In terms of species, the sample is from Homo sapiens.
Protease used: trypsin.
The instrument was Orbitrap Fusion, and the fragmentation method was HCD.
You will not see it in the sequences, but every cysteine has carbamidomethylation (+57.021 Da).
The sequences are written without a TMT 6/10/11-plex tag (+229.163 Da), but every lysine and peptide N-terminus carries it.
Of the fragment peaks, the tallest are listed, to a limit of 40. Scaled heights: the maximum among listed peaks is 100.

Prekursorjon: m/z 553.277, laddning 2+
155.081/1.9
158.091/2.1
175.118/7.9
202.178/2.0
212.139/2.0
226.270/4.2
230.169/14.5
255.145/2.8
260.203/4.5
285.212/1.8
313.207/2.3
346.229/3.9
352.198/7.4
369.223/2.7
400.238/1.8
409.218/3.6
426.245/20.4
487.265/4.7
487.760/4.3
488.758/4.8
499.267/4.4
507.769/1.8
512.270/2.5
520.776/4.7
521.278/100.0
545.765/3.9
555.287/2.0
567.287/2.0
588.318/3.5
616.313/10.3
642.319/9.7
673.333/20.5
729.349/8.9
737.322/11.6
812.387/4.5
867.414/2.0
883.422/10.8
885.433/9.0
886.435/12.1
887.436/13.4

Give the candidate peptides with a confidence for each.
1. M(ox)SSEGPPR | very high

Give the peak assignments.
158.091 (y1-NH3) | 175.118 (y1) | 230.169 (tag ion) | 255.145 (y2-NH3) | 352.198 (y3-NH3) | 369.223 (y3) | 400.238 (b2-CH4SO) | 409.218 (y4-NH3) | 426.245 (y4) | 521.278 (precursor-CH4SO++) | 555.287 (y5) | 616.313 (b4-CH4SO) | 642.319 (y6) | 673.333 (b5-CH4SO) | 729.349 (y7)

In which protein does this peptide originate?
Ataxin-2 (ATXN2, Q99700), residues 615 to 622.

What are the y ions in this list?
y1, y3, y4, y5, y6 and y7.

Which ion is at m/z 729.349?
That peak, m/z 729.349, is y7: the last 7 residues (SSEGPPR), charge 1+.

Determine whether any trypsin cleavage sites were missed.
No, none.